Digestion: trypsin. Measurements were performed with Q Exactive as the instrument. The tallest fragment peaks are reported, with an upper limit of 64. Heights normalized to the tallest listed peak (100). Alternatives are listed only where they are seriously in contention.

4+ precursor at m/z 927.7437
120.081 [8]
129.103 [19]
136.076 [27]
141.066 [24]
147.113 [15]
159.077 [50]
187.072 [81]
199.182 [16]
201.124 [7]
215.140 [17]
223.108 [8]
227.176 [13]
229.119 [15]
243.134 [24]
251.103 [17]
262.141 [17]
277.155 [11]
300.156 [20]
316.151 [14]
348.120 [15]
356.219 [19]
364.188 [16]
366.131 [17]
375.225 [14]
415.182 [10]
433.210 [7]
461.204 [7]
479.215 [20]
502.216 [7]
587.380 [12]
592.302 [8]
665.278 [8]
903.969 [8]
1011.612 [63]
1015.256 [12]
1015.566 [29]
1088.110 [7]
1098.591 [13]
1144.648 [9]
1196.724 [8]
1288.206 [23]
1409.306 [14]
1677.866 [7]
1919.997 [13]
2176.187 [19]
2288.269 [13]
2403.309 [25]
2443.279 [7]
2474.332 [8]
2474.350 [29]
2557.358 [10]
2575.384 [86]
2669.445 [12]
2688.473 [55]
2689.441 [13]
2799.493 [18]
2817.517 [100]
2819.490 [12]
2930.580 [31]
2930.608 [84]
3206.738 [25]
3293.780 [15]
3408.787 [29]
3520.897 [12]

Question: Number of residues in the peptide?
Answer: 33 residues.

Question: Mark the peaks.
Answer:
| m/z | ion |
|---|---|
| 147.113 | y(1) +K |
| 262.141 | y(2) +D |
| 375.225 | y(3) +L |
| 587.380 | y(5) +VI |
| 1011.612 | y(9) |
| 1196.724 | y(11) +GK |
| 1088.110 | y(19)^2 |
| 2288.269 | y(20) +I |
| 1144.648 | y(20)^2 |
| 2403.309 | y(21) +D |
| 2474.332 | y(22) +A |
| 2575.384 | y(23) +T |
| 1288.206 | y(23)^2 |
| 2688.473 | y(24) +I |
| 2817.517 | y(25) +E |
| 2930.608 | y(26) +I |
| 3206.738 | y(28) +YL |
| 3293.780 | y(29) +S |
| 1098.591 | y(29)^3 |
| 3408.787 | y(30) +D |
| 187.072 | b(2) +GE |
| 300.156 | b(3) +L |
| 415.182 | b(4) +D |
| 502.216 | b(5) +S |
| 665.278 | b(6) +Y |
| 129.103 | y(1)-H2O |
| 2557.358 | y(23)-H2O |
| 2799.493 | y(25)-H2O |
| 159.077 | a(2) |
| 199.182 | int(LI-CO) |
| 201.124 | int(LD-CO) |
| 215.140 | int(IT) |
| 223.108 | int(SY-CO) |
| 227.176 | int(LI) |
| 229.119 | int(LD) |
| 243.134 | int(EL) |
| 251.103 | int(SY) |
| 277.155 | int(YL) |
| 316.151 | int(LDS) |
| 348.120 | int(DSY-H2O) |
| 356.219 | int(LIE) |
| 364.188 | int(SYL) |
| 366.131 | int(DSY) |
| 479.215 | int(LDSY) |
| 120.081 | imm. F |
| 136.076 | imm. Y |

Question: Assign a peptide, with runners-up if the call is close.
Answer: GELDSYLIEITADIFTKKDEETGKPLVDVILDK
Certainty: 99%

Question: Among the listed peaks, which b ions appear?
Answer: b2, b3, b4, b5 and b6.

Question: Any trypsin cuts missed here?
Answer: missed=2; after K17 and K18.